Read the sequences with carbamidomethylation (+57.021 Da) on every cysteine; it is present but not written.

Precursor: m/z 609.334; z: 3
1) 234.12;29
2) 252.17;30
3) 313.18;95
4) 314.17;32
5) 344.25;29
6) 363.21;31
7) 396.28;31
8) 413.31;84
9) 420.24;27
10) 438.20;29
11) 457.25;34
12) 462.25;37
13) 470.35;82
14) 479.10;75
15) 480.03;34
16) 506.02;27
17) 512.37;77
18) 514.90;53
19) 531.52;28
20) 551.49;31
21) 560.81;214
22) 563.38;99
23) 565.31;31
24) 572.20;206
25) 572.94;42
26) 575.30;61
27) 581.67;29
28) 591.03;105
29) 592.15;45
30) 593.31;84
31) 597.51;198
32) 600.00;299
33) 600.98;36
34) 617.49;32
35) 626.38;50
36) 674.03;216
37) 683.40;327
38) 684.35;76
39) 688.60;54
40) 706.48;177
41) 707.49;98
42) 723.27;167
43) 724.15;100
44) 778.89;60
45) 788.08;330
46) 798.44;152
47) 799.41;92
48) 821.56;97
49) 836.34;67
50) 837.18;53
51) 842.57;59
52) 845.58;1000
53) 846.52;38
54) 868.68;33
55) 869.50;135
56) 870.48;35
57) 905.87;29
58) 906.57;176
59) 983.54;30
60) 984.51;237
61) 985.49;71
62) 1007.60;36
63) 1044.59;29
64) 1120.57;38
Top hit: K(+8.01)DEVIIK(+8.01)DADGNVVER(+10.01)
Probability correct: 99%
Calculated mass: 1824.9792 Da; Bonds covered: 14 of 15; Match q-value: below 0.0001; Observed mass: 1824.980 Da; Order taken from the database: V14-E15
Labelled peaks:
m/z 252.17: b_2
m/z 363.21: b_3-H2O
m/z 396.28: y_3-NH3
m/z 413.31: y_3
m/z 462.25: b_4-H2O
m/z 470.35: b_8-H2O(2+)
m/z 512.37: y_4
m/z 514.90: b_9(2+)
m/z 560.81: y_10(2+)
m/z 563.38: b_10-H2O(2+)
m/z 572.20: b_10(2+)
m/z 593.31: b_5
m/z 617.49: y_11(2+)
m/z 626.38: y_5
m/z 674.03: y_12(2+)
m/z 683.40: y_6
m/z 684.35: y_6+i
m/z 706.48: b_6
m/z 723.27: y_13(2+)
m/z 788.08: y_14(2+)
m/z 798.44: y_7
m/z 799.41: y_7+i
m/z 821.56: b_15(2+)
m/z 842.57: b_7
m/z 845.58: y_15(2+)
m/z 869.50: y_8
m/z 870.48: y_8+i
m/z 984.51: y_9
m/z 985.49: y_9+i
m/z 1120.57: y_10

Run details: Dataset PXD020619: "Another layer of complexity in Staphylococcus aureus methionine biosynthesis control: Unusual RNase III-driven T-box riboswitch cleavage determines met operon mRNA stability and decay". Organism: Staphylococcus aureus subsp. aureus str. Newman. For digestion, trypsin was used. Fragmentation type: CID. Low-resolution MS/MS; allow 0.5 m/z on fragment masses.